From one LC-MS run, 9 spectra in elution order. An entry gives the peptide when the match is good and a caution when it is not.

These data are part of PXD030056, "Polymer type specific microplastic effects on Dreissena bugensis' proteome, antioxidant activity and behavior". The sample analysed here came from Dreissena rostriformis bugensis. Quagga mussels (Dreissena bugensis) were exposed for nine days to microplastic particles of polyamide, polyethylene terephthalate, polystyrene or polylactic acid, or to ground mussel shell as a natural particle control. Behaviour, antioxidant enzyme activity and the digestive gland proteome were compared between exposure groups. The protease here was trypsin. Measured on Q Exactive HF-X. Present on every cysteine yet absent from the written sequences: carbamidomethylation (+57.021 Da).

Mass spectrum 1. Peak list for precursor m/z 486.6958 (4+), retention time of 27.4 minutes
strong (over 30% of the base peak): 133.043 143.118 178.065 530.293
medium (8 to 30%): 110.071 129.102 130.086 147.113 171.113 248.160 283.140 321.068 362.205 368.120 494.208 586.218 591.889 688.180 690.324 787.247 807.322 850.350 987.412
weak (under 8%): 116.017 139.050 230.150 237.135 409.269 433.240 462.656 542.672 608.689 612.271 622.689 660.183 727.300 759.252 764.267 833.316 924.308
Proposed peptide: unassigned

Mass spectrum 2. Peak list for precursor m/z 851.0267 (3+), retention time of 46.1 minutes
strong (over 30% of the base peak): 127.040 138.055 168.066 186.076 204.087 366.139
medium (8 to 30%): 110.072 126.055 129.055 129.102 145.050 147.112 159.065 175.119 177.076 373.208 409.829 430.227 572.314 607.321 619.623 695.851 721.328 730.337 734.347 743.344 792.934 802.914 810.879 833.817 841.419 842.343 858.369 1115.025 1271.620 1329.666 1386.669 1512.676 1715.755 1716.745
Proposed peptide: none found

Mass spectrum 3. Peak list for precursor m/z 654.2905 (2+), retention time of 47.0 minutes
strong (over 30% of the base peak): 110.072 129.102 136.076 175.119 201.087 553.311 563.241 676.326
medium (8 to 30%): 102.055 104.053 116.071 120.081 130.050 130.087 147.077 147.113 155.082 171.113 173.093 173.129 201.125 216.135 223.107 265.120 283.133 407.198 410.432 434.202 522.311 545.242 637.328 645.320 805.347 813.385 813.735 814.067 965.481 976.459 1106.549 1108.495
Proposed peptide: AEMYHIEGSDR (98%)
Mods: none
Annotated peaks: {"102.055": "imm(E)", "104.053": "imm(M)", "110.072": "imm(H)", "136.076": "imm(Y)", "173.093": "a(2)", "175.119": "y(1)", "201.087": "b(2)", "407.198": "y(7)^2", "434.202": "y(4)", "563.241": "y(5)", "676.326": "y(6)", "813.385": "y(7)", "976.459": "y(8)"}

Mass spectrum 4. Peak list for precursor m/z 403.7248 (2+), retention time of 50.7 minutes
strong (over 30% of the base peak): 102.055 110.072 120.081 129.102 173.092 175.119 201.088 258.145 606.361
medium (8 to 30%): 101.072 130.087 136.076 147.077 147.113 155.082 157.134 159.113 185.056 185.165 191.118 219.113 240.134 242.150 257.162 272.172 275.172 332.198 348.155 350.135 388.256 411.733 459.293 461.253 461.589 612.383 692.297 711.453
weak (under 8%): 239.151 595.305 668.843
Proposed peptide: EFAALQK (65%); AFEALQK (15%)
Annotated peaks under the best match: {"101.072": "imm(Q)", "102.055": "a(1)", "120.081": "imm(F)", "129.102": "y(1)-18", "130.087": "y(1)-17", "147.113": "y(1)", "257.162": "y(2)-18", "258.145": "y(2)-17", "275.172": "y(2)", "348.155": "b(3)", "388.256": "y(3)", "459.293": "y(4)"}

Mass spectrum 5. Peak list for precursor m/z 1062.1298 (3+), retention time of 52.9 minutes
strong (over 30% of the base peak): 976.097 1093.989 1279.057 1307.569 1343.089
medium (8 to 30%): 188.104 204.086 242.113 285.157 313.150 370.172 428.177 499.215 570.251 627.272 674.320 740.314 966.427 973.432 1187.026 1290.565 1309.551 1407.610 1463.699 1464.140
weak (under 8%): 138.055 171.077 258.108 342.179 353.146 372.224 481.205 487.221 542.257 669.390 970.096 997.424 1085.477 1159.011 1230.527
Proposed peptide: not identified

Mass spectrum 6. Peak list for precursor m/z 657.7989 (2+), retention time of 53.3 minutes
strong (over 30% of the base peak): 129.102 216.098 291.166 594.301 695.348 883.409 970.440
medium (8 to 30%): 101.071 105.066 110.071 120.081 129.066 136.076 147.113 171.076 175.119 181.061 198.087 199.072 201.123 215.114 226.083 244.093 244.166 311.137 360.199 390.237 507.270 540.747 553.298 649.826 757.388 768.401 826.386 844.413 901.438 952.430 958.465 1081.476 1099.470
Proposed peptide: no reliable match
Some peaks fit a peptide that may have been co-isolated: ENNGGSGFYVGSK [z=2] - y(1) 147.113, b(2) 244.093, y(3) 291.166, y(4) 390.237, y(5) 553.298, y(7) 757.388, y(9) 901.438, y(10) 958.465

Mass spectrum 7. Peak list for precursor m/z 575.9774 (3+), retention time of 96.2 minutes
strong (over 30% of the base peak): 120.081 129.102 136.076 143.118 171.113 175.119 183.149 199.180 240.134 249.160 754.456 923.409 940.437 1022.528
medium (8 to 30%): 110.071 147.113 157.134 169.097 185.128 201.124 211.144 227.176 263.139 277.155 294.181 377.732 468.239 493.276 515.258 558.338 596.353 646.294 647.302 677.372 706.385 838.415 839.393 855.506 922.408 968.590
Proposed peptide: unknown

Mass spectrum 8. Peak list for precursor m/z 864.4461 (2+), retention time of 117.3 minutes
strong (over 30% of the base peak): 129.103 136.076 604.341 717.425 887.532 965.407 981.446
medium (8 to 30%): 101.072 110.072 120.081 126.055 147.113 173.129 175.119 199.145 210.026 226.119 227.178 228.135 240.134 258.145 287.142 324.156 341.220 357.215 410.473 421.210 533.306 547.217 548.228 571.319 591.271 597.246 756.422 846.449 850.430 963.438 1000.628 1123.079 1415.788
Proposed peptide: unknown

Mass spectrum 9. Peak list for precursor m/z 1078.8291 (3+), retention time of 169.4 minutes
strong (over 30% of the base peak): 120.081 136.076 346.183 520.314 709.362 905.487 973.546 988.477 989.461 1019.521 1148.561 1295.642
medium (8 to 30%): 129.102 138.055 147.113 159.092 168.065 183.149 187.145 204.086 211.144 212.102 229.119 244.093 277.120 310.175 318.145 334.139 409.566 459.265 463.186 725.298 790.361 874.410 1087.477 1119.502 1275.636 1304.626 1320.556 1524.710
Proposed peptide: SIREEM[+15.9949]NDESDEFLDLFENPVSYIGGGR (90%)
Mods: oxidation on M6
Annotated peaks: {"120.081": "imm(F)", "136.076": "imm(Y)", "212.102": "int NP", "229.119": "int LD", "244.093": "int EN", "277.120": "int EF", "346.183": "y(4)", "459.265": "y(5)", "709.362": "y(7)", "905.487": "y(9)", "1019.521": "y(10)", "1148.561": "y(11)", "1295.642": "y(12)"}